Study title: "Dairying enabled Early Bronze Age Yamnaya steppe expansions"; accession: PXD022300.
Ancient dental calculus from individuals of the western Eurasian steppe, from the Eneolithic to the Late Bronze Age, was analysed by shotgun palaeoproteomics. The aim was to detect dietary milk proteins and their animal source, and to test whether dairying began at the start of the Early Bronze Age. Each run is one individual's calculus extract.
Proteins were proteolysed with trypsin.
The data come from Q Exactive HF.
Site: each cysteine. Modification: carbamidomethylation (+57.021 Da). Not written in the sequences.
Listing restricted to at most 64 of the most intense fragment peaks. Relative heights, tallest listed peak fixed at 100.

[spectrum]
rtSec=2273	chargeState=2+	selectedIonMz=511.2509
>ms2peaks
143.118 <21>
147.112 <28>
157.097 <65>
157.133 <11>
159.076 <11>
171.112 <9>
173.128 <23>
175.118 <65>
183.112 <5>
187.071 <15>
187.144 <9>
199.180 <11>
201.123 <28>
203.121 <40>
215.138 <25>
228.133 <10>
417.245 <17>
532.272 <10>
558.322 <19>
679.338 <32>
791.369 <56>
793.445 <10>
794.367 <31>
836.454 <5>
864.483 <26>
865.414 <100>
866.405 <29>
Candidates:
1. GVADFDLER (confident)
PTMs: none | Formula: C44H68N12O16 | Calculated mass: 1020.4876 Da | Explained intensity: 40% | Order taken from the database: G1-V2, L7-E8
Fragment matches: 143.12 (int VA-CO); 157.10 (b2); 159.08 (int AD-CO); 171.11 (int VA); 175.12 (y1); 187.07 (int AD); 228.13 (b3); 417.25 (y3); 532.27 (y4); 679.34 (y5); 794.37 (y6)